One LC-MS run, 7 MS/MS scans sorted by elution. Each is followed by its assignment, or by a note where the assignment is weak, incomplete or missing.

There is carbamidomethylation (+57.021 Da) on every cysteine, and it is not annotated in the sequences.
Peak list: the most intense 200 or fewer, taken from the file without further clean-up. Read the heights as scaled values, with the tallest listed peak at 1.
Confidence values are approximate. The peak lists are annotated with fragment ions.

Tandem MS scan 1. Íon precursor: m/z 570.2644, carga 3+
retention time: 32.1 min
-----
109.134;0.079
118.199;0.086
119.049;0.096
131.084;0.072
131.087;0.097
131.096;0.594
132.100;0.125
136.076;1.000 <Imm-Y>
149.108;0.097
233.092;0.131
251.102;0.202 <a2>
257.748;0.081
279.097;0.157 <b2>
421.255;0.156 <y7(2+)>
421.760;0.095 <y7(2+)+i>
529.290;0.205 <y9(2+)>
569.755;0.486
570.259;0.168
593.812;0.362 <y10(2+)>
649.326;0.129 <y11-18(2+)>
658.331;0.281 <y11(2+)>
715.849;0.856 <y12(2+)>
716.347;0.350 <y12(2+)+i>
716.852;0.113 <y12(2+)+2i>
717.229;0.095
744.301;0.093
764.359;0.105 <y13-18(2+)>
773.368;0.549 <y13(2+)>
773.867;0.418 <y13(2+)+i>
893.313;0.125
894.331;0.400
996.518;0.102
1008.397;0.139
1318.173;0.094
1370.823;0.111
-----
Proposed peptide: YDDEESESRPTKPR (confidence 0.90)
Monoisotopic mass: 1707.7700 Da
Cleavages seen: 6 of 13

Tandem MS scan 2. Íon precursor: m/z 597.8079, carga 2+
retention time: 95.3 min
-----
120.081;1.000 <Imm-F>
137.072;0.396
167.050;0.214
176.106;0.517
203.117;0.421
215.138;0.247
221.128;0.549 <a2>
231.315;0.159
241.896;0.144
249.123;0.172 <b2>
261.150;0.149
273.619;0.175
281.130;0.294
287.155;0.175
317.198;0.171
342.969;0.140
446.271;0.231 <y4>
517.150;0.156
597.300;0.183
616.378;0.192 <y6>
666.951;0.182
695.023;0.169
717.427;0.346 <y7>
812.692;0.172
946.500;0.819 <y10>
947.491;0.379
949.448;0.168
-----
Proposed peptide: FTGGDTGIAISR (confidence 0.80) or something else (confidence 0.20)

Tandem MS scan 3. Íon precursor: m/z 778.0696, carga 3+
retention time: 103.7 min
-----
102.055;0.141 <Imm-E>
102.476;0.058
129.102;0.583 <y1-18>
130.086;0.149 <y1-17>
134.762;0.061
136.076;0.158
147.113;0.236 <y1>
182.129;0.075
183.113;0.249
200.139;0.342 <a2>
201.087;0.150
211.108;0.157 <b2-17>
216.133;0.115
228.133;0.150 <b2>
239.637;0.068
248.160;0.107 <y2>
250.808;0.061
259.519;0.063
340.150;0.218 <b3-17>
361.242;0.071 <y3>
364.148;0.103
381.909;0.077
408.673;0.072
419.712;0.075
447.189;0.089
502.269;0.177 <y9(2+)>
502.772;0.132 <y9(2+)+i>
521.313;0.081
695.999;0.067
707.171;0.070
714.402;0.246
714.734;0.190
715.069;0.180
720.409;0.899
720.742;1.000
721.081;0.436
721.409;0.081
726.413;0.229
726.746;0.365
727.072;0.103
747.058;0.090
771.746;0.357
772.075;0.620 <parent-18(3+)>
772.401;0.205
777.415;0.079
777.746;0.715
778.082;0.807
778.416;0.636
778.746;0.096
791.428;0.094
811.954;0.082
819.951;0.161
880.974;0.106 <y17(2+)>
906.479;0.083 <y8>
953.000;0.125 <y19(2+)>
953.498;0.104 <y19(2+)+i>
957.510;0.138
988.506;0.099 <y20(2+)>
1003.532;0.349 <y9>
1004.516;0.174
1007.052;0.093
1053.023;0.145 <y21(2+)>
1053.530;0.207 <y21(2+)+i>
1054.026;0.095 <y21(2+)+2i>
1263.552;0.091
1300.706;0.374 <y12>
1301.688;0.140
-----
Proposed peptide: QVEAGSSASSKPTVPDTEISITK (confidence 0.90)
Monoisotopic mass: 2331.1805 Da
Cleavages seen: 10 of 22
Peptide ends: one end was not made by the enzyme

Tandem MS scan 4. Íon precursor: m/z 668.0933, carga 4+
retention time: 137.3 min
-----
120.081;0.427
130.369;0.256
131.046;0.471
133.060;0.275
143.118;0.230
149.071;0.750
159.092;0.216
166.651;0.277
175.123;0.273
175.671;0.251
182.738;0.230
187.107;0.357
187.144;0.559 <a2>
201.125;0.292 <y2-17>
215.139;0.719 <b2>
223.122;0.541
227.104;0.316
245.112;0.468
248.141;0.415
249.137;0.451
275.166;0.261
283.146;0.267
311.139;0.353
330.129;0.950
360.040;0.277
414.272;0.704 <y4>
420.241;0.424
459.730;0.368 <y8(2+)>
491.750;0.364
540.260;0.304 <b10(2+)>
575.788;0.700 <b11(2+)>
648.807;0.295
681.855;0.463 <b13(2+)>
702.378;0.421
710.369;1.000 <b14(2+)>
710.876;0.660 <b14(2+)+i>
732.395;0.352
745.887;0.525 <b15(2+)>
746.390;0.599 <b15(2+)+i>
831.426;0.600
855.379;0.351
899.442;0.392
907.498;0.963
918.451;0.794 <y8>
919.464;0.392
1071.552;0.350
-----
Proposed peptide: TLVAYHEAGHALVGALM[Oxidation]PEYDPVAK via the M+1 peak (confidence 0.90)
Monoisotopic mass: 2667.3367 Da
Cleavages seen: 8 of 24

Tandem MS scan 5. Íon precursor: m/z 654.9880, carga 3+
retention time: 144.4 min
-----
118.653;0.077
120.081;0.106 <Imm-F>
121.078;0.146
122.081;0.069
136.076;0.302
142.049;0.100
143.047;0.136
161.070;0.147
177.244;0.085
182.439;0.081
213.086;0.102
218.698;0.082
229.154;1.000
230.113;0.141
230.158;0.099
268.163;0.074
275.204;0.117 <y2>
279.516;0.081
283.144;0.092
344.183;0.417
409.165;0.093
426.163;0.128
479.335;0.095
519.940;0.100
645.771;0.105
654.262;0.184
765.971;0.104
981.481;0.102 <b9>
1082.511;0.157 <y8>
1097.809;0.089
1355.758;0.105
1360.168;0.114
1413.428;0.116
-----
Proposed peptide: DAHGICIITEWDEFKK via the M+1 peak (confidence 0.60) or something else (confidence 0.40)

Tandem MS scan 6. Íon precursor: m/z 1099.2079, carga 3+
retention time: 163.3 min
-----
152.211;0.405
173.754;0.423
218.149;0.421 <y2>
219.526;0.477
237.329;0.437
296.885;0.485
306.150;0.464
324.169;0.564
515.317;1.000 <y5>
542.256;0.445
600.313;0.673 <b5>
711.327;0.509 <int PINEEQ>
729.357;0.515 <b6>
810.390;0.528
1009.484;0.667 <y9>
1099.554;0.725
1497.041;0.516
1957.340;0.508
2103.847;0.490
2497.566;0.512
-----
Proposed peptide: VLQCVEPINEEQVVIGQYEGYTDDPTVAK via the M+2 peak (confidence 0.55) or something else (confidence 0.45)

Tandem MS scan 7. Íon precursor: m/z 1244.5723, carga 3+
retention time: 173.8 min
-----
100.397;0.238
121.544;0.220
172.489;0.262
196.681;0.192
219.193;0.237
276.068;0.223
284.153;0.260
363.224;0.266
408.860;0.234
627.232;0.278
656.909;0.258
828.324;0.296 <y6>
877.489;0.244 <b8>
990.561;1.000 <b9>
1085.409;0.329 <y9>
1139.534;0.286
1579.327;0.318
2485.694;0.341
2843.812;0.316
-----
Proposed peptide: SDPIIHTLLPLSPAGEVCDISGNCVDAADDEM[Oxidation]FR via the M+1 peak (confidence 0.40) or SDPIIHTLLPLSPAGEVCDISGN[Deamidated]CVDAADDEM[Oxidation]FR (confidence 0.20) or something else (confidence 0.40)
The extra dalton could be deamidation or an isotope peak.

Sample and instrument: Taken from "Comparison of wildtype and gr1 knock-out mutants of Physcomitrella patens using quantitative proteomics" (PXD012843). Sampled organism(s): Physcomitrium patens. Sample conditions: material: protonema; treatment: low light; mixed genotypes: wild type background (plastid roGFP2 sensor line) and gr1 knockout. The digestion used trypsin. Setup: Q Exactive, HCD.